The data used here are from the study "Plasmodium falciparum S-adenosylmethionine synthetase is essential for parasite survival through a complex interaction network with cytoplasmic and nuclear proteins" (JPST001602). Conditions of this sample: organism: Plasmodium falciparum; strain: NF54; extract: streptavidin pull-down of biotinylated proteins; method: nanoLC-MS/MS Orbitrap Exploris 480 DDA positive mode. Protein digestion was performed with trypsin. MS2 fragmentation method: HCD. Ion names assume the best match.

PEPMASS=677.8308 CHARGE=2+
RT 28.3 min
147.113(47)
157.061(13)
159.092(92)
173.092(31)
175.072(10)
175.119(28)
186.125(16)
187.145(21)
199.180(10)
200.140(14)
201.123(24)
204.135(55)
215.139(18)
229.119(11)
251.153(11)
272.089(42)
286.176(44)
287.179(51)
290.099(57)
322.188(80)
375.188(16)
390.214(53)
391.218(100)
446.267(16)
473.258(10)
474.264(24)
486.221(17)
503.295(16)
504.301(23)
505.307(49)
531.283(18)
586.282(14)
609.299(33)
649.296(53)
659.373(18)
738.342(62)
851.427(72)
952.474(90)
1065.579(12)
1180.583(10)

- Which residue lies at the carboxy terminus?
  That is arginine (R).

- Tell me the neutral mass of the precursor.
  The m/z less the proton mass (1.00728), all multiplied by 2, is 1353.647 Da.

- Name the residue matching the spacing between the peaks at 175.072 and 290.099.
  A gap of 115.027 fits aspartate (D), residue mass 115.027.

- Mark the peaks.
  y1 = 175.119; y2 = 322.188; y5 = 609.299; y6 = 738.342; y7 = 851.427; y8 = 952.474; y10 = 1180.583; b2 = 175.072; b3 = 290.099; b2-H2O = 157.061; b3-H2O = 272.089; b5-H2O = 486.221

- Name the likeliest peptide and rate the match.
  SSDLTIETADFR 99%

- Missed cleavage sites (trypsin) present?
  None present.